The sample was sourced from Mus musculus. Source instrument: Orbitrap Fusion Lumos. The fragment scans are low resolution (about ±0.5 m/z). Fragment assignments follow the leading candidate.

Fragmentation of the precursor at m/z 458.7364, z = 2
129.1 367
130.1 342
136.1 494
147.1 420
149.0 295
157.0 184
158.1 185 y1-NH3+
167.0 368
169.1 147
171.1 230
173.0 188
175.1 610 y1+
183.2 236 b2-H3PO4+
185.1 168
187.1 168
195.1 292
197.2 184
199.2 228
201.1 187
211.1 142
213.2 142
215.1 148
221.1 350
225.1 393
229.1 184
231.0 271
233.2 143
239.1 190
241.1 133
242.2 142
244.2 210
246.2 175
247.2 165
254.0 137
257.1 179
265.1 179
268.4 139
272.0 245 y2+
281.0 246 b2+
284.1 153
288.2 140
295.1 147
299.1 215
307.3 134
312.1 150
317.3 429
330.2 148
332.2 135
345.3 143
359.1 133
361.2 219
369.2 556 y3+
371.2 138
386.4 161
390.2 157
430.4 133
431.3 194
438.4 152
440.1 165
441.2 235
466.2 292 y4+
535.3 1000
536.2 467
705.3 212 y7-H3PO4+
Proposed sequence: LS[Phospho]LGPPPR
ID confidence: very strong, 99%
Next best: -
Modified residues: phosphorylation on S2; Cleavages seen: 5 of 7; Observed mass: 915.458 Da